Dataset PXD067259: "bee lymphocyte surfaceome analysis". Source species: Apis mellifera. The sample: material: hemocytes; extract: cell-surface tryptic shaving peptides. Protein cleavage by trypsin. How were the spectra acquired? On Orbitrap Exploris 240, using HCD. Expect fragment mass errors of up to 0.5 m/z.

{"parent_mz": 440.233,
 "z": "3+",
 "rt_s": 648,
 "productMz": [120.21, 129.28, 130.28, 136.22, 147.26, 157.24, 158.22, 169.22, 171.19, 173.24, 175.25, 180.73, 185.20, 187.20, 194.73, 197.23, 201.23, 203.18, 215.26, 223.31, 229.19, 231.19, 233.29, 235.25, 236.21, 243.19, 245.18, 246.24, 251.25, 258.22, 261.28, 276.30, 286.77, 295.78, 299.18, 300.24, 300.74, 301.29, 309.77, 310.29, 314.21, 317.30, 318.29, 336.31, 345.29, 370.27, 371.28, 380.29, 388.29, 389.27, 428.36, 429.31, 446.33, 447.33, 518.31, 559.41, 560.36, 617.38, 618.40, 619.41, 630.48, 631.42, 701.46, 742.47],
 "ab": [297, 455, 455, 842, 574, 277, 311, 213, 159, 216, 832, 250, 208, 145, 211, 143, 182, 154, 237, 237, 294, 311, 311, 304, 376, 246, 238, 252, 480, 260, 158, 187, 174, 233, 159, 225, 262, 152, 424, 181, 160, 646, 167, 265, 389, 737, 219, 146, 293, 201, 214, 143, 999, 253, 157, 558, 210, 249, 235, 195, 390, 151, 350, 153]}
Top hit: HLHTEAALEAAR (confidence 99%)
Modifications: none | Theoretical neutral mass: 1317.6789 Da | Intensity explained: 46% | Bond coverage: 10 of 11 | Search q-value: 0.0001 | Species: Apis mellifera | Observed mass: 1317.677 Da | Residues the ladder does not order: H1-L2
Labelled peaks: 157.24 (y1-H2O), 175.25 (y1), 194.73 (b3^2), 229.19 (y2-NH3), 245.18 (b4^2), 246.24 (y2), 251.25 (b2), 300.24 (y3-NH3), 309.77 (b5^2), 317.30 (y3), 345.29 (b6^2), 370.27 (b3-H2O), 371.28 (b3-H2O iso1), 388.29 (b3), 428.36 (y4-H2O or b8-H2O^2), 446.33 (y4), 447.33 (y4 iso1), 559.41 (y5), 560.36 (y5 iso1), 630.48 (y6), 631.42 (y6 iso1), 701.46 (y7), 742.47 (b7-H2O)